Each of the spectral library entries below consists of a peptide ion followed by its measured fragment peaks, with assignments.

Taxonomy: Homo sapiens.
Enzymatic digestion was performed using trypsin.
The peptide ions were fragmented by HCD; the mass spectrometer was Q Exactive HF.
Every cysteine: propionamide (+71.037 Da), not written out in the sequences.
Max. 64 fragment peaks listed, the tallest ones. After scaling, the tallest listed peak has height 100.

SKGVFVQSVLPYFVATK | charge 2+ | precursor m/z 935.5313
ion 129.102: 86.4 "y(1)-18"
ion 130.086: 10.6 "y(1)-17"
ion 136.076: 34.7 "Imm-Y"
ion 143.118: 10.1
ion 147.113: 28.0 "y(1)"
ion 159.092: 23.9
ion 173.129: 10.6
ion 175.119: 44.7
ion 200.139: 10.0 "internal-VQ-28"
ion 201.124: 11.8
ion 212.103: 12.4
ion 214.119: 12.7
ion 216.135: 27.0 "b(2)"
ion 228.135: 13.2 "internal-VQ"
ion 248.162: 24.4 "y(2)"
ion 261.125: 10.2 "internal-PY"
ion 272.172: 19.2
ion 303.406: 9.9
ion 304.165: 24.3 "internal-GVF"
ion 313.188: 22.9
ion 319.199: 33.6 "y(3)"
ion 344.231: 23.3 "a(4)"
ion 358.165: 13.0
ion 372.227: 25.0 "b(4)"
ion 403.236: 14.3 "internal-GVFV"
ion 418.267: 14.8 "y(4)"
ion 460.257: 11.7
ion 507.260: 14.1 "internal-PYFV"
ion 519.296: 22.2 "b(5)"
ion 565.334: 18.2 "y(5)"
ion 578.307: 11.7
ion 590.368: 16.4 "a(6)"
ion 618.362: 30.7 "b(6)"
ion 746.427: 10.1 "b(7)"
ion 820.443: 13.1
ion 825.454: 100.0 "y(7)"
ion 903.906: 20.6
ion 904.425: 18.9
ion 907.444: 27.5
ion 917.477: 13.7
ion 918.509: 19.5
ion 926.492: 19.1
ion 927.449: 22.0
ion 932.520: 15.5 "b(9)"
ion 938.541: 47.6 "y(8)"
ion 1028.579: 12.0 "b(10)-17"
ion 1037.605: 17.3 "y(9)"
ion 1040.570: 19.7
ion 1045.605: 38.1 "b(10)"
ion 1124.634: 49.2 "y(10)"
ion 1198.561: 18.9
ion 1204.560: 15.8
ion 1235.675: 29.5 "y(11)-17"
ion 1252.694: 51.4 "y(11)"
ion 1293.673: 22.6
ion 1297.614: 17.3
ion 1305.722: 10.2 "b(12)"
ion 1326.119: 11.0
ion 1351.769: 36.1 "y(12)"
ion 1452.811: 10.5
ion 1498.831: 37.5 "y(13)"
ion 1499.834: 40.3 "y(13) isotope"
ion 1654.926: 11.8 "y(15)"
ion 1655.945: 16.0
Probability: 0.99

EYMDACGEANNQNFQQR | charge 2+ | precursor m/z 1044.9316
ion 147.059: 10.5
ion 175.119: 28.1 "y(1)"
ion 218.095: 4.6
ion 247.075: 13.3 "internal-MD"
ion 247.105: 5.2
ion 265.118: 24.9 "a(2)"
ion 275.103: 6.2 "b(2)-18"
ion 293.113: 29.2 "b(2)"
ion 303.178: 23.1 "y(2)"
ion 303.411: 6.5
ion 316.114: 6.4
ion 318.113: 9.5 "internal-MDA"
ion 331.200: 5.2
ion 361.117: 13.0 "internal-DAC"
ion 378.196: 5.2
ion 398.204: 4.6
ion 406.143: 18.3 "b(3)-18"
ion 410.138: 5.8 "internal-YMD"
ion 430.245: 5.2
ion 431.237: 32.2 "y(3)"
ion 432.155: 7.2 "internal-ACGE"
ion 473.224: 6.0
ion 475.167: 7.9
ion 479.178: 5.2
ion 483.312: 5.8
ion 521.170: 25.3 "b(4)-18"
ion 539.183: 7.0 "b(4)"
ion 547.183: 5.2
ion 578.305: 26.6 "y(4)"
ion 582.219: 6.3 "a(5)"
ion 592.209: 19.8 "b(5)-18"
ion 610.217: 7.8 "b(5)"
ion 692.347: 36.8 "y(5)"
ion 740.330: 6.1 "y(12)^2"
ion 743.422: 4.8
ion 802.388: 5.2
ion 803.384: 5.4 "y(6)-17"
ion 820.409: 23.5 "y(6)"
ion 900.398: 4.7
ion 917.422: 8.9 "y(7)-17"
ion 934.448: 34.8 "y(7)"
ion 985.161: 4.8
ion 1001.507: 4.9
ion 1012.986: 17.2
ion 1014.005: 5.4
ion 1027.531: 15.5
ion 1028.510: 6.4
ion 1031.469: 9.9 "y(8)-17"
ion 1036.495: 14.7
ion 1036.978: 18.7
ion 1048.489: 52.4 "y(8)"
ion 1102.501: 16.7 "y(9)-17"
ion 1119.532: 73.5 "y(9)"
ion 1141.625: 8.1
ion 1231.546: 6.9 "y(10)-17"
ion 1248.570: 21.3 "y(10)"
ion 1287.595: 6.1 "y(11)-18"
ion 1288.565: 23.1 "y(11)-17"
ion 1305.596: 100.0 "y(11)"
ion 1462.611: 14.0 "y(12)-17"
ion 1479.645: 70.5 "y(12)"
ion 1550.676: 28.0 "y(13)"
ion 1648.694: 6.5 "y(14)-17"
ion 1665.701: 22.0 "y(14)"
Probability: 0.99

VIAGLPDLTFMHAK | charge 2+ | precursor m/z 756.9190
ion 110.072: 42.7 "Imm-H"
ion 120.081: 34.7 "Imm-F"
ion 129.103: 16.2 "y(1)-18"
ion 130.087: 9.6 "y(1)-17"
ion 136.076: 15.5
ion 147.113: 20.5 "y(1)"
ion 175.119: 14.3
ion 177.102: 12.6
ion 185.165: 56.4 "a(2)"
ion 199.180: 15.8
ion 200.140: 7.2 "y(2)-18"
ion 209.103: 8.2 "internal-HA"
ion 213.087: 8.3 "internal-PD"
ion 213.160: 32.5 "b(2)"
ion 228.134: 12.3
ion 233.165: 20.5
ion 239.114: 8.1
ion 242.149: 22.1 "internal-IAG"
ion 260.197: 8.3
ion 261.160: 9.2
ion 313.223: 12.4 "a(4)"
ion 327.240: 8.7
ion 341.220: 44.2 "b(4)"
ion 355.201: 13.4
ion 389.218: 14.2
ion 414.279: 7.8
ion 426.309: 10.3
ion 475.706: 11.1
ion 486.247: 9.6 "y(4)"
ion 530.268: 21.6 "y(9)^2"
ion 531.327: 7.6
ion 573.768: 9.7
ion 574.280: 7.4
ion 615.309: 35.5 "y(11)^2"
ion 617.333: 8.2
ion 633.320: 9.6 "y(5)"
ion 696.328: 8.8
ion 734.359: 11.6 "y(6)"
ion 773.448: 8.7
ion 810.448: 10.5
ion 813.355: 8.7
ion 814.380: 11.6
ion 842.379: 12.8
ion 847.453: 18.8 "y(7)"
ion 901.395: 12.7
ion 910.429: 8.0
ion 913.412: 11.9
ion 936.508: 8.9
ion 937.518: 10.3
ion 938.494: 7.7
ion 961.504: 8.7
ion 962.493: 12.7 "y(8)"
ion 1023.538: 22.9
ion 1024.554: 35.7
ion 1041.521: 7.3 "y(9)-18"
ion 1048.473: 17.0
ion 1059.530: 100.0 "y(9)"
ion 1108.611: 13.0
ion 1122.618: 9.0
ion 1123.626: 21.3
ion 1229.629: 14.6 "y(11)"
ion 1251.696: 15.3
ion 1300.673: 25.8 "y(12)"
ion 1301.635: 22.2
Probability: 0.99

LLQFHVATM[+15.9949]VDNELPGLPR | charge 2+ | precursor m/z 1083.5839
ion 175.119: 21.1 "y(1)"
ion 199.180: 10.5 "a(2)"
ion 209.140: 7.8 "internal-HV-28"
ion 227.175: 9.2 "b(2)"
ion 234.145: 7.5
ion 237.134: 10.4 "internal-HV"
ion 242.151: 7.3 "internal-LQ"
ion 270.146: 8.4
ion 272.172: 34.5 "y(2)"
ion 285.134: 11.3 "internal-FH"
ion 355.235: 33.7 "b(3)"
ion 384.203: 9.2 "internal-FHV"
ion 413.191: 7.6
ion 502.303: 8.9 "b(4)"
ion 539.331: 87.3 "y(5)"
ion 611.369: 41.8 "a(5)"
ion 639.362: 64.4 "b(5)"
ion 652.416: 26.4 "y(6)"
ion 710.440: 28.7 "a(6)"
ion 738.431: 77.6 "b(6)"
ion 781.471: 8.4 "a(7)"
ion 800.926: 10.4 "y(15)-64^2"
ion 809.468: 26.6 "b(7)"
ion 832.928: 19.8 "y(15)^2"
ion 833.428: 22.5 "y(15)^2 isotope"
ion 874.457: 7.5 "y(16)-64^2"
ion 895.502: 46.9 "y(8)"
ion 906.467: 11.2 "y(16)^2"
ion 910.529: 12.5
ion 961.994: 9.2
ion 970.515: 9.2
ion 1010.530: 24.2 "y(9)"
ion 1033.818: 7.3
ion 1039.541: 7.7 "b(9)-18"
ion 1042.581: 8.9
ion 1043.062: 11.7
ion 1051.575: 78.4 "parent-64^2"
ion 1057.543: 8.2 "b(9)"
ion 1065.510: 9.0
ion 1066.515: 10.1
ion 1074.569: 13.6 "parent-18^2"
ion 1075.064: 23.2 "parent-17^2"
ion 1109.598: 26.1 "y(10)"
ion 1156.629: 8.2 "b(10)"
ion 1166.619: 10.2
ion 1192.633: 20.8 "y(11)-64"
ion 1256.632: 19.0 "y(11)"
ion 1257.656: 7.3
ion 1271.648: 9.8 "b(11)"
ion 1293.680: 44.5 "y(12)-64"
ion 1357.682: 30.9 "y(12)"
ion 1364.721: 100.0 "y(13)-64"
ion 1410.726: 9.2
ion 1428.721: 81.4 "y(13)"
ion 1450.704: 8.6
ion 1451.748: 8.0
ion 1463.787: 56.1 "y(14)-64"
ion 1514.737: 9.3 "b(13)"
ion 1527.786: 38.0 "y(14)"
ion 1563.825: 12.4 "b(14)-64"
ion 1600.846: 28.0 "y(15)-64"
ion 1627.814: 17.2 "b(14)"
ion 1664.845: 18.6 "y(15)"
ion 1747.904: 7.8
Probability: 0.90

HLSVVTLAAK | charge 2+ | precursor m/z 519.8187
ion 72.081: 38.6 "Imm-V"
ion 74.061: 9.3 "Imm-T"
ion 84.045: 14.9
ion 84.081: 65.9 "Imm-K-17"
ion 86.097: 76.4 "Imm-L/I"
ion 101.071: 9.0
ion 102.055: 10.4
ion 110.072: 100.0 "Imm-H"
ion 120.081: 46.8
ion 129.102: 92.9 "y(1)-18"
ion 130.086: 18.5 "y(1)-17"
ion 136.076: 95.1
ion 138.066: 7.5
ion 147.113: 33.3 "y(1)"
ion 149.045: 13.1
ion 167.056: 9.9
ion 171.076: 43.2
ion 173.092: 7.2
ion 175.119: 36.0
ion 177.102: 10.6
ion 201.124: 6.5 "y(2)-17"
ion 217.134: 10.1
ion 218.150: 19.1 "y(2)"
ion 219.150: 6.0
ion 223.156: 68.6 "a(2)"
ion 226.119: 7.3
ion 245.129: 6.9
ion 251.151: 73.9 "b(2)"
ion 265.119: 21.6
ion 281.051: 15.8
ion 289.188: 12.5 "y(3)"
ion 293.112: 10.2
ion 299.062: 43.8
ion 310.178: 6.5 "b(6)-18^2"
ion 344.978: 11.8
ion 359.029: 6.2
ion 366.725: 6.3 "b(7)-18^2"
ion 403.212: 28.8
ion 415.036: 11.2
ion 442.277: 13.1
ion 482.296: 7.2
ion 485.212: 8.2
ion 501.286: 6.1
ion 503.226: 17.8
ion 503.319: 7.6 "y(5)"
ion 510.826: 9.4
ion 515.330: 8.6
ion 527.262: 6.6
ion 531.308: 23.5
ion 553.341: 7.5
ion 619.351: 11.6 "b(6)-18"
ion 637.370: 10.8 "b(6)"
ion 646.331: 16.3
ion 705.379: 11.8
ion 745.423: 30.9
ion 750.453: 6.6 "b(7)"
ion 762.361: 16.0
ion 788.488: 57.6 "y(8)"
ion 809.397: 11.0
ion 821.481: 5.9 "b(8)"
ion 874.469: 8.3
ion 901.576: 21.4 "y(9)"
ion 909.432: 17.6
ion 910.420: 9.0
Probability: 0.99